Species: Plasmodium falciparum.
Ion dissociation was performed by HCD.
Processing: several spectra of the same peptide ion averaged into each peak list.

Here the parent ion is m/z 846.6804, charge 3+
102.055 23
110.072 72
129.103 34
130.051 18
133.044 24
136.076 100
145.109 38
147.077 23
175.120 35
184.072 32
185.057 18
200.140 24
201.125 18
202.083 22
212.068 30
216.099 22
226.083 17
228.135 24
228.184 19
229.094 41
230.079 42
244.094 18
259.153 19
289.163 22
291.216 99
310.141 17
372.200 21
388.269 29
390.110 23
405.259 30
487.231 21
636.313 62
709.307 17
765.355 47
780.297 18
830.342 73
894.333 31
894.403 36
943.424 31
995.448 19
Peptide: (itraq4)-VYNDEETC(cam)NDFINNDDM(ox)NR (0.90)
PTMs: an iTRAQ 4-plex tag on the N-terminus, carbamidomethylation on C8 and oxidation on M17; Formula: C99[13C]3H152N29[15N]O42S2; Calculated mass: 2537.0193 Da; Intensity explained: 48%; Backbone bonds with an ion: 8 of 18
Fragment assignments:
136.076 imm Y
830.342 y(7)-64
636.313 b(4)
765.355 b(5)
145.109 intact tag
894.403 b(6)
175.120 y(1)
943.424 y(8)-64
894.333 y(7)
133.044 imm C(cam)
390.110 int. C(cam)ND
102.055 imm E
289.163 y(2)
372.200 y(3)-64
487.231 y(4)-64
995.448 b(7)
780.297 y(6)